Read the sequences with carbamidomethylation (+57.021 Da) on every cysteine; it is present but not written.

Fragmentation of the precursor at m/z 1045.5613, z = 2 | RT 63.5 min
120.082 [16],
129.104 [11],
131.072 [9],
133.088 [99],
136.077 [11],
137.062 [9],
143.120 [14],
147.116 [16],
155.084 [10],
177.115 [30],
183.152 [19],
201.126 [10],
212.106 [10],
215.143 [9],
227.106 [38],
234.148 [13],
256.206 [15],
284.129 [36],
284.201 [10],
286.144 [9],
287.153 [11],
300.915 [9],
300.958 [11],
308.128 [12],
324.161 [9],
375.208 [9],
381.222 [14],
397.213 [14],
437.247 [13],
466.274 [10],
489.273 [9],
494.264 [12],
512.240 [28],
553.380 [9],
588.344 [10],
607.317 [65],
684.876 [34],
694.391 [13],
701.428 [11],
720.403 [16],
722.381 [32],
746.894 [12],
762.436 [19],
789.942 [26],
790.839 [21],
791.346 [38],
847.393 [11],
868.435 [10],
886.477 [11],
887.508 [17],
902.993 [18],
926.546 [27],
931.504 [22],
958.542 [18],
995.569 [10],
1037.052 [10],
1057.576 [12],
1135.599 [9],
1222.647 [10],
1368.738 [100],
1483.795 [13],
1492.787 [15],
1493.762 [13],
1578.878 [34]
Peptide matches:
1. DLGPEPIPEFFKLPEFSK (confidence 90%)
Chemical formula: C101H148N20O28; Share of listed intensity explained: 48%; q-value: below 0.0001; From protein: Formamidopyrimidine-DNA glycosylase (mutM, A0A7Z8CY35); Protein's organism: Carnobacterium divergens; Precursor neutral mass: 2089.108 Da; Order taken from the database: D1-L2, P4-E5, P6-I7, P8-F10, F11-K12, P14-E15
Fragment annotation: 147.116 = y1 | 234.148 = y2 | 381.222 = y3 | 607.317 = y5 | 720.403 = y6 | 995.569 = y8 | 1368.738 = y11 | 684.876 = y11²⁺ | 1578.878 = y13 | 789.942 = y13²⁺ | 902.993 = y15²⁺ | 931.504 = y16²⁺ | 286.144 = b3 | 512.240 = b5 | 722.381 = b7 | 1483.795 = b13 | 129.104 = y1-H2O | 201.126 = a2 | 694.391 = a7 | 1037.052 = parent-NH3²⁺ | 284.129 = internal-GPE | 324.161 = internal-PEP | 397.213 = internal-LGPE | 437.247 = internal-PEPI | 120.082 = immonium F

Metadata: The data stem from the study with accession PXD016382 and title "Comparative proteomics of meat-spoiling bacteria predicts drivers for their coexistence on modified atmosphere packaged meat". Conditions of this sample: material: bacterial cells; medium: meat simulation medium; time: exponential growth phase. Peptides were generated by digestion with trypsin. Instrument used: Q Exactive HF-X. Fragmentation used: HCD.